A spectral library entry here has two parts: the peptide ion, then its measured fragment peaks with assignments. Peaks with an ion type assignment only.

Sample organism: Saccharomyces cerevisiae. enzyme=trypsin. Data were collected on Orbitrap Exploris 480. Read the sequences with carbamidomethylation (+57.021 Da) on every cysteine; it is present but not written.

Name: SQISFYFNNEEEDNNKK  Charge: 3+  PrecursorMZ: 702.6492
101.072	10.9 [Q immonium]
102.055	9.1 [E immonium]
120.081	48.5 [F immonium]
129.102	21.9 [y1-H2O]
130.086	6.2 [y1-NH3]
136.076	52.6 [Y immonium]
147.113	15.1 [y1]
188.104	5.8 [a2]
199.073	10.9 [b2-NH3]
216.098	100.0 [b2]
329.186	8.7 [b3]
399.180	6.8 [b4-NH3]
503.300	7.6 [y4]
618.326	8.2 [y5]
747.365	8.7 [y6]
772.355	8.6 [y12(2+)]
876.424	11.1 [y7]
889.399	8.3 [y14(2+)]
1119.490	9.3 [y9]
1216.520	6.3 [y10-NH3]
1233.557	13.0 [y10]
1380.630	11.0 [y11]
Confidence: 99%

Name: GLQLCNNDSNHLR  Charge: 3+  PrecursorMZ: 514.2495
101.071	67.3 [Q immonium]
110.071	20.9 [H immonium]
133.043	9.8 [C(cam) immonium]
143.118	100.0 [a2]
171.113	21.2 [b2]
175.119	55.8 [y1]
299.171	13.1 [b3]
425.263	13.0 [y3]
485.225	9.4 [y8(2+)]
539.307	10.8 [y4]
556.733	8.5 [y9-NH3(2+)]
557.233	8.8 [y9-NH3(2+) 13C]
626.341	18.8 [y5]
676.812	10.9 [y11-H2O(2+)]
741.361	11.4 [y6]
855.411	19.6 [y7]
969.462	10.5 [y8]
Confidence: 99%

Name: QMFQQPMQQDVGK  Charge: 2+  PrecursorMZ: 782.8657
101.071	24.9 [a1]
120.081	66.8 [F immonium]
129.103	20.4 [y1-H2O]
147.113	12.1 [y1]
204.134	26.6 [y2]
232.112	26.3 [a2]
242.096	11.9 [b2-H2O]
257.124	10.3 [QQ internal]
260.107	17.5 [b2]
276.133	30.4 [FQ internal]
303.206	14.1 [y3]
357.162	11.9 [QPM internal]
390.152	15.4 [b3-NH3]
407.175	24.7 [b3]
418.232	12.1 [y4]
485.221	9.1 [QQPM internal]
517.222	8.6 [b4-H2O]
518.210	8.7 [b4-NH3]
535.233	10.5 [b4]
546.290	8.4 [y5]
645.285	16.9 [b5-H2O]
646.271	7.6 [b5-NH3]
674.351	9.0 [y6]
699.317	9.6 [PMQQDV internal]
774.366	12.3 [parent-NH3(2+)]
885.426	6.9 [y8-NH3]
902.439	100.0 [y8]
1013.467	19.6 [y9-NH3]
1141.536	14.0 [y10-NH3]
1244.521	10.6 [b10-H2O]
1305.620	11.4 [y11]
Confidence: 99%

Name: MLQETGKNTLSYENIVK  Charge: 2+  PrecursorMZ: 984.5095
101.071	76.7 [Q immonium]
129.102	80.5 [y1-H2O]
130.087	31.0 [y1-NH3]
136.075	45.3 [Y immonium]
147.113	73.7 [y1]
217.137	98.2 [a2]
245.132	44.6 [b2]
246.181	100.0 [y2]
359.266	17.2 [y3]
371.195	15.0 [LQE internal]
373.192	58.9 [b3]
407.160	19.6 [YEN internal]
473.309	41.2 [y4]
502.238	23.3 [b4]
602.351	17.5 [y5]
765.422	21.2 [y6]
852.445	28.3 [y7]
853.449	32.6 [y15-H2O(2+)]
853.936	20.1 [y15-NH3(2+)]
1180.624	28.2 [y10]
Confidence: 99%

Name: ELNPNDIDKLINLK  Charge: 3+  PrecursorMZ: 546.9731
102.055	17.8 [a1]
129.102	33.3 [y1-H2O]
130.087	11.6 [y1-NH3]
147.113	29.3 [y1]
184.109	9.3 [NP-CO internal]
200.140	5.2 [LN-CO internal]
212.103	22.9 [NP internal]
215.139	99.2 [a2]
225.123	24.9 [b2-H2O]
228.135	12.3 [LN internal]
230.078	6.6 [ND internal]
243.135	14.1 [b2]
244.131	4.6 [DK internal]
260.197	16.5 [y2]
327.130	31.8 [PND internal]
339.166	22.3 [b3-H2O]
341.219	4.2 [LIN internal]
357.217	7.0 [y3-NH3]
374.240	27.7 [y3]
422.270	5.6 [y7(2+)]
428.250	14.2 [y11(3+)]
440.214	5.2 [PNDI internal]
470.299	4.2 [y4-NH3]
478.808	5.6 [y8(2+)]
487.325	26.8 [y4]
536.328	8.0 [y9(2+)]
584.836	5.5 [y10-NH3(2+)]
585.334	6.1 [y10-NH3(2+) 13C]
593.347	26.1 [y10(2+)]
600.409	22.1 [y5]
632.869	6.6 [y11-H2O(2+)]
633.362	16.6 [y11-NH3(2+)]
641.873	100.0 [y11(2+)]
683.334	6.1 [PNDIDK internal]
690.386	9.8 [y12-NH3(2+)]
698.897	11.6 [y12(2+)]
699.394	13.3 [y12(2+) 13C]
728.503	14.9 [y6]
843.530	27.7 [y7]
956.613	13.9 [y8]
1071.641	20.5 [y9]
1168.668	4.6 [y10-NH3]
1185.688	14.1 [y10]
Confidence: 99%

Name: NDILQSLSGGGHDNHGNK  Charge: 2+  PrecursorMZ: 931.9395
129.102	3.0 [y1-H2O]
202.082	6.2 [a2]
230.077	56.2 [b2]
242.150	7.4 [LQ internal]
261.156	4.5 [y2]
311.171	4.5 [LQS-H2O internal]
315.166	12.8 [a3]
318.177	14.4 [y3]
326.134	4.4 [b3-NH3]
329.182	5.1 [LQS internal]
343.161	100.0 [b3]
355.235	3.5 [ILQ internal]
439.219	3.4 [b4-NH3]
455.236	8.2 [y4]
456.245	22.9 [b4]
552.252	3.5 [y5-NH3]
569.278	15.2 [y5]
584.304	5.5 [b5]
640.292	5.0 [y13(2+)]
653.325	6.4 [b6-H2O]
654.315	3.6 [b6-NH3]
671.337	8.0 [b6]
684.307	8.9 [y6]
695.318	5.2 [y14-H2O(2+)]
704.321	6.1 [y14(2+)]
751.858	3.2 [y15-H2O(2+)]
752.354	4.0 [y15-NH3(2+)]
760.865	14.7 [y15(2+)]
808.896	2.9 [y16-NH3(2+)]
817.406	8.7 [y16(2+)]
821.364	7.2 [y7]
878.387	6.8 [y8]
922.937	9.5 [parent-H2O(2+)]
923.430	19.7 [parent-NH3(2+)]
935.408	11.1 [y9]
974.421	2.9 [y10-H2O]
975.405	5.9 [y10-NH3]
992.430	30.8 [y10]
1061.451	6.1 [y11-H2O]
1062.440	10.2 [y11-NH3]
1079.461	51.6 [y11]
1175.525	3.9 [y12-NH3]
1192.545	19.6 [y12]
1261.563	5.8 [y13-H2O]
1262.552	9.7 [y13-NH3]
1279.577	41.8 [y13]
1294.604	3.5 [b13]
1389.636	3.9 [y14-H2O]
1407.641	11.7 [y14]
1520.721	10.6 [y15]
Confidence: 99%